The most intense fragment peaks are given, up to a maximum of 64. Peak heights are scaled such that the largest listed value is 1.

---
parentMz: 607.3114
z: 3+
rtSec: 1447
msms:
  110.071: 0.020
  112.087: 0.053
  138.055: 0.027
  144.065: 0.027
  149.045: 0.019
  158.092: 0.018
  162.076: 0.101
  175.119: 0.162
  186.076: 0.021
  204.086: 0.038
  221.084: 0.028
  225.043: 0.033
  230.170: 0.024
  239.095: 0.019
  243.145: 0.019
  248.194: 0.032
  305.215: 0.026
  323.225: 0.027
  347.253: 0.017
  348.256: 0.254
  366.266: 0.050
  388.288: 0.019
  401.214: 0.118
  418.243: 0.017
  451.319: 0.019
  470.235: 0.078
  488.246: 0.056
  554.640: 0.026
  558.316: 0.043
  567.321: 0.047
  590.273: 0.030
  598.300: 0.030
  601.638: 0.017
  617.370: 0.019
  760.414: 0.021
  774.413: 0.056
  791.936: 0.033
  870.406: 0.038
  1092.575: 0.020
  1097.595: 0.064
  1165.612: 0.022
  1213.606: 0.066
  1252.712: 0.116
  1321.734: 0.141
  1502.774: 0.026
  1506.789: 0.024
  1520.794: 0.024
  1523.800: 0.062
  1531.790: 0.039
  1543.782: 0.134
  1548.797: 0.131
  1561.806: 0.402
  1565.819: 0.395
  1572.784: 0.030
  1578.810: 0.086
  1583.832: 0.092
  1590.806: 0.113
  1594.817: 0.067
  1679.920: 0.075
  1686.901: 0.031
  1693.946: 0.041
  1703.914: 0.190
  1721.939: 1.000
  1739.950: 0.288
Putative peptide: (tmtpro)-K(tmtpro)DREDS(ph)PER
Confidence in the match: probable
PTMs: a TMTpro tag on the N-terminus, a TMTpro tag on K1 and phosphorylation on S6; Molecular formula: C60[13C]14H125N18[15N]4O28P; Precursor error: +0.1 ppm; Share of listed intensity explained: 15%; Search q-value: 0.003; Order not shown by the fragments: K1-D5, P7-E8
Fragment matches: 112.087 imm R-NH3 | 158.092 y1-NH3 | 175.119 y1 | 305.215 whole tag | 401.214 y3 | 470.235 y4-H3PO4 | 601.638 precursor-NH3+++ | 774.413 b8-H3PO4++ | 870.406 y7-H3PO4 | 1252.712 b5 | 1321.734 b6-H3PO4

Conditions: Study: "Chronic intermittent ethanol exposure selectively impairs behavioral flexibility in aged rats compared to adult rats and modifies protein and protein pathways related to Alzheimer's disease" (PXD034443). This one is from Rattus norvegicus. Sample details: material: hippocampus; time: aged (70 weeks old at start); extract: phosphopeptide enrichment; tmt mix: ethanol gavage and water gavage rats; fraction: 5. Proteolysis: trypsin. Acquired on Q Exactive HF.